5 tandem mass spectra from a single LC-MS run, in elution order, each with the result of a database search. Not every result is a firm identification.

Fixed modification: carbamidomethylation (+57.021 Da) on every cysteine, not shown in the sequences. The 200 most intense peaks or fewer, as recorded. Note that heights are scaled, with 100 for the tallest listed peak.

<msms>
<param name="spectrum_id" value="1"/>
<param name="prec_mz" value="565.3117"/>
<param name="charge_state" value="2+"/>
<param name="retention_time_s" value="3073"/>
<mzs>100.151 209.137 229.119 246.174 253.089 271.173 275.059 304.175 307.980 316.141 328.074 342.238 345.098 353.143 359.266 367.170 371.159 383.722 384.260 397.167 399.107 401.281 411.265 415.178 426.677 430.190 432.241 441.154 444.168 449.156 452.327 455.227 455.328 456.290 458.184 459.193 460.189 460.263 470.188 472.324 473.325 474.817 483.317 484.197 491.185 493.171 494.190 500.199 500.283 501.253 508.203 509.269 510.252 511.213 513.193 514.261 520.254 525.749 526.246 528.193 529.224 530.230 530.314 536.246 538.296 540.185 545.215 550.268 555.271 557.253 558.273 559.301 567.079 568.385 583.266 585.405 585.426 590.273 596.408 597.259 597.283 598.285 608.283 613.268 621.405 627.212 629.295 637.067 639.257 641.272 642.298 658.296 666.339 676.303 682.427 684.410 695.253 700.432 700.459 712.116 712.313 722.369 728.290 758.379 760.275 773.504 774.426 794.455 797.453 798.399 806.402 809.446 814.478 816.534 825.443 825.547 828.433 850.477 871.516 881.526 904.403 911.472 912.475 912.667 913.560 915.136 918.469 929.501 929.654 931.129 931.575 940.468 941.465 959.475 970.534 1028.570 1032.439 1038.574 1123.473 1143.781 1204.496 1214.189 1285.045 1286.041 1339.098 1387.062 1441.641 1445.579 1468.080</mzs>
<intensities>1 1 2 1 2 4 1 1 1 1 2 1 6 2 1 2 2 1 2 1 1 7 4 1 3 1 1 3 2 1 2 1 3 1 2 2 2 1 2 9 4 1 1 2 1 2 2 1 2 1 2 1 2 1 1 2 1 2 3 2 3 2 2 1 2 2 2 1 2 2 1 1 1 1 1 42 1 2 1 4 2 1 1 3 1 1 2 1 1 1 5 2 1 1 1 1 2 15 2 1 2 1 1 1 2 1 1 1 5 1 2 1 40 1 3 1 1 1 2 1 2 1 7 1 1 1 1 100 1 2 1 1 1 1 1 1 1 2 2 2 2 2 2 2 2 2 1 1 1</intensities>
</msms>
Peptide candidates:
- TVDNDIALLR (confidence 0.99)
Modifications: none
Theoretical neutral mass: 1128.6139 Da
Share of listed intensity explained: 57%
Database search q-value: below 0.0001
Residues the ladder does not order: L8-R10
Matched peaks: 229.119 int. DI; 271.173 y2-NH3; 384.260 y3-NH3; 401.281 y3; 430.190 b4; 444.168 int. VDND; 458.184 int. DNDI; 472.324 y4; 473.325 y4 13C; 528.193 b5-NH3; 545.215 b5; 568.385 y5-NH3; 585.405 y5; 641.272 b6-NH3; 658.296 b6; 682.427 y6-H2O; 700.432 y6; 712.313 b7-NH3; 797.453 y7-NH3; 814.478 y7; 911.472 y8-H2O; 912.475 y8-NH3; 929.501 y8; 1028.570 y9

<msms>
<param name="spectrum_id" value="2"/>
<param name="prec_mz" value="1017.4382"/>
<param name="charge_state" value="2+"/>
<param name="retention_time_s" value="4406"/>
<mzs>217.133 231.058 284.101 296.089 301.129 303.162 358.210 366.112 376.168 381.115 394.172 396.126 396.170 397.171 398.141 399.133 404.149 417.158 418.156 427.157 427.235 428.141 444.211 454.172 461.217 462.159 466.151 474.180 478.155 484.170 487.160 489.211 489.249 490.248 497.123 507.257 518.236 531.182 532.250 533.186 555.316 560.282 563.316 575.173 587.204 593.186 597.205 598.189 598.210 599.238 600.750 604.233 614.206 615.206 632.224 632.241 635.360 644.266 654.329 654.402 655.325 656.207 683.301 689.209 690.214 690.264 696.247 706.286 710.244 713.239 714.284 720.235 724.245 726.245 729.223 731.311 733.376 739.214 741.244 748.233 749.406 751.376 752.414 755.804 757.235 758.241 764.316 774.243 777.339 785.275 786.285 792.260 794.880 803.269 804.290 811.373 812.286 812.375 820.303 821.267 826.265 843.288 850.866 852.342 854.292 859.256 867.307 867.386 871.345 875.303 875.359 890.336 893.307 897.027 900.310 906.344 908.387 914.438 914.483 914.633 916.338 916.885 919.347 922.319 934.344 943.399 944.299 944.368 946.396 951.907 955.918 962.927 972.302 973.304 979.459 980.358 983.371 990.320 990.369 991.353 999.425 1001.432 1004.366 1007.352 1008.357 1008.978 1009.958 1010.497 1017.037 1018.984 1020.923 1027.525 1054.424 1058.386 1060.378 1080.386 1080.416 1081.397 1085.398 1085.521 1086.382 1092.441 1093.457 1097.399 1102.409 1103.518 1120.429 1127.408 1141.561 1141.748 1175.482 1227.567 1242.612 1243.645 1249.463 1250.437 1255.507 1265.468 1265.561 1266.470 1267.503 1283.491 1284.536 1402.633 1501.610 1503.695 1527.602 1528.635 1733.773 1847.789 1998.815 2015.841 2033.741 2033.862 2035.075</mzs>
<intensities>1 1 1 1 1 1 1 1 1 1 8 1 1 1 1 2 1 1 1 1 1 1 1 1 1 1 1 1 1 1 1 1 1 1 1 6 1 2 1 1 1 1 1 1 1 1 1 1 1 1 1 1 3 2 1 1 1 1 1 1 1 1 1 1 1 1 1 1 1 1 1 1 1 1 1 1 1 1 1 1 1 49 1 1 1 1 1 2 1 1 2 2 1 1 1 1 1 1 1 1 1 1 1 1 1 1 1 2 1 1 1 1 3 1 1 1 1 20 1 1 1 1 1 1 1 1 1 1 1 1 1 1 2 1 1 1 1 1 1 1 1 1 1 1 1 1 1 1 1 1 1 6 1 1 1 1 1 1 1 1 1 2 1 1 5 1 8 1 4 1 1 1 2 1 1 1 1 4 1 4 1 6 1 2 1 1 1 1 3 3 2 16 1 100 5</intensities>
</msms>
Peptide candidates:
- WNDDTCTNIYPFLCSK (confidence 0.99)
Modifications: only the fixed ones
Theoretical neutral mass: 2032.8659 Da
Share of listed intensity explained: 72%
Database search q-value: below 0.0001
Protein match: Galactose-specific lectin nattectin-like (LOC116046602, A0A8C9Z6A3)
Position in protein: 152-167
Residues the ladder does not order: C14-K16
Matched peaks: 231.058 int. DD; 284.101 b2-NH3; 301.129 b2; 358.210 int. PFL; 376.168 y3-H2O; 394.172 y3; 398.141 b3-H2O; 399.133 b3-NH3; 478.155 int. DTCT; 489.211 int. CTNI; 489.249 y4-H2O; 507.257 y4; 531.182 b4; 604.233 a5; 614.206 b5-H2O; 615.206 b5-H2O 13C; 632.224 b5; 654.329 y5; 733.376 y6-H2O; 751.376 y6; 774.243 b6-H2O; 792.260 b6; 867.386 y14 2+; 875.303 b7-H2O; 893.307 b7; 914.438 y7; 990.320 b8-NH3; 1007.352 b8; 1008.357 b8 13C; 1010.497 y8-NH3; 1027.525 y8; 1092.441 a9; 1102.409 b9-H2O; 1120.429 b9; 1141.561 y9; 1242.612 y10; 1265.468 b10-H2O; 1266.470 b10-H2O 13C; 1283.491 b10; 1402.633 y11; 1503.695 y12; 1527.602 b12; 1847.789 y15; 2033.862 parent

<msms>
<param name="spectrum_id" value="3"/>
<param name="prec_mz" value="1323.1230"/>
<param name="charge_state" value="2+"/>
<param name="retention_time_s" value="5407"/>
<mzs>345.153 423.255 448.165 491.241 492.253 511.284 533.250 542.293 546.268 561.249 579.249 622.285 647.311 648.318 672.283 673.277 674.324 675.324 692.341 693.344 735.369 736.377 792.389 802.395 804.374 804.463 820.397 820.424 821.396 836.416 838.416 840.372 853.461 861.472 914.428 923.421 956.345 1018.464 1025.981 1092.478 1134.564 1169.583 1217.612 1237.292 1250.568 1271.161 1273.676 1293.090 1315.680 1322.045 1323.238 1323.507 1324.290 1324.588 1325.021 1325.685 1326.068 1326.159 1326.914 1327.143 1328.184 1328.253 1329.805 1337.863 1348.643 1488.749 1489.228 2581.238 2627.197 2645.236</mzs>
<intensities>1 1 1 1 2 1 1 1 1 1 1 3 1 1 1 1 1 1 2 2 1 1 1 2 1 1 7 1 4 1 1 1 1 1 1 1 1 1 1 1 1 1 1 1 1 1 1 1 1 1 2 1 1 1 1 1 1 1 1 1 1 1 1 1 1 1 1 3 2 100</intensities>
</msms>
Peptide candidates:
- FCASLLQPSETLEM[Oxidation]SVTLMSQEK (confidence 0.55)
Matched peaks: 448.165 b4-H2O; 491.241 y4; 561.249 b5-H2O; 579.249 b5; 622.285 y5; 674.324 b6-H2O; 692.341 b6; 735.369 y6; 802.395 b7-H2O; 820.397 b7; 821.396 b7 13C; 836.416 y7; 1169.583 y21 2+; 2645.236 parent

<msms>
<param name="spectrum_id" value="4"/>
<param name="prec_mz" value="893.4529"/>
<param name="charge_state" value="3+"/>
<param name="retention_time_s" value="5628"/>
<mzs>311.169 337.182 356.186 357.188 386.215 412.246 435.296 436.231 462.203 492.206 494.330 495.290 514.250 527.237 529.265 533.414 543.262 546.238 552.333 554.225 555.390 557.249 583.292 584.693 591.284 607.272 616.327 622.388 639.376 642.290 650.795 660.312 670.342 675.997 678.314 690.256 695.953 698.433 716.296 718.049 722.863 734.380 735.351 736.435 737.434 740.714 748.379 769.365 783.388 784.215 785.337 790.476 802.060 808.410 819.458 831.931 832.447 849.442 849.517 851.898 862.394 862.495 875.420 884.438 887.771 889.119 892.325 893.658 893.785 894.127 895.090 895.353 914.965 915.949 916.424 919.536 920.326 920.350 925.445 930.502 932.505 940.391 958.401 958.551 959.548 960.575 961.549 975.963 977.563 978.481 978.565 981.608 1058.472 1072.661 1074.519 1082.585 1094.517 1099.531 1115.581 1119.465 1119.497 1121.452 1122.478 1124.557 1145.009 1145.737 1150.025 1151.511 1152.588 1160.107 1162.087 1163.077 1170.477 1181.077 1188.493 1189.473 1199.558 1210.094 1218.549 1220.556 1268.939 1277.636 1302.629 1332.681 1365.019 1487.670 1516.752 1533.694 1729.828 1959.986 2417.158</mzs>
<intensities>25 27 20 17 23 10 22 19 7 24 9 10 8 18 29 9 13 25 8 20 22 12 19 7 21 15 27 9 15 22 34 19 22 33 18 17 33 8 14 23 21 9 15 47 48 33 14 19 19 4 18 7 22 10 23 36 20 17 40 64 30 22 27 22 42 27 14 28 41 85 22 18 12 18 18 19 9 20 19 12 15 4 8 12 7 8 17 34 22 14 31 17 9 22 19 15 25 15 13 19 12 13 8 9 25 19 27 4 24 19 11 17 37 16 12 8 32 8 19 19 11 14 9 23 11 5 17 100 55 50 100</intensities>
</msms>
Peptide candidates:
- QNIPIGLLQPAPAVFYDYYEPNR (confidence 0.90)
Modifications: none
Theoretical neutral mass: 2677.3540 Da
Share of listed intensity explained: 13%
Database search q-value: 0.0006
Protein match: Complement C4B (Chido/Rodgers blood group) (c4b, A0A8D0CMF4)
Position in protein: 1509-1531
Residues the ladder does not order: Q1-I3, P4-L7, P10-A11, P12-F15, Y16-Y18, Y19-E20, P21-R23
Matched peaks: 356.186 b3; 386.215 y3; 660.312 y5-H2O; 678.314 y5; 736.435 b7; 849.517 b8; 887.771 parent-NH3 3+; 977.563 b9; 1119.465 y8; 1162.087 y20 2+; 1210.094 y21-NH3 2+; 1533.694 y12

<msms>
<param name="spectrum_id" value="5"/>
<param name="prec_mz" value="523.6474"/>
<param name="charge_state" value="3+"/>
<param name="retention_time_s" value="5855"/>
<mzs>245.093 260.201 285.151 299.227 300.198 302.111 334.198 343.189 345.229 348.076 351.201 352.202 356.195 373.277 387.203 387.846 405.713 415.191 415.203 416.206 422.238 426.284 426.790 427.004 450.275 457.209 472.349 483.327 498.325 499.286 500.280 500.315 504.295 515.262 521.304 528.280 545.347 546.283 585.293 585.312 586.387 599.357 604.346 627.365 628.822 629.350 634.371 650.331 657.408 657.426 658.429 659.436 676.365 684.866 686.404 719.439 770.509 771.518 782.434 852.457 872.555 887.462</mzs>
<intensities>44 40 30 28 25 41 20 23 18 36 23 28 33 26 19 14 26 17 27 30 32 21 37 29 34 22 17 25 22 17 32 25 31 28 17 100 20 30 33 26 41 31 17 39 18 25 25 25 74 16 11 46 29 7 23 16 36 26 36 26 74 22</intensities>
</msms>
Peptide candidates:
- LPM[Oxidation]GLVTALANVLLK (confidence 0.90)
Modifications: oxidation on M3
Theoretical neutral mass: 1567.9371 Da
Share of listed intensity explained: 26%
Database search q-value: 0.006
Protein match: Vitellogenin-2-like (LOC116055327, A0A8D0B0Y1)
Position in protein: 558-572
Residues the ladder does not order: L1-G4, T7-A8, L14-K15
Matched peaks: 260.201 y2; 351.201 b4-CH4SO; 373.277 y3; 387.203 a4; 415.203 b4; 472.349 y4; 528.280 b5; 586.387 y5; 599.357 a6; 627.365 b6; 657.426 y6; 658.429 y6 13C; 719.439 y14-H2O 2+; 770.509 y7; 771.518 y7 13C

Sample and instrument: Digested with trypsin. These spectra were measured on timsTOF Pro.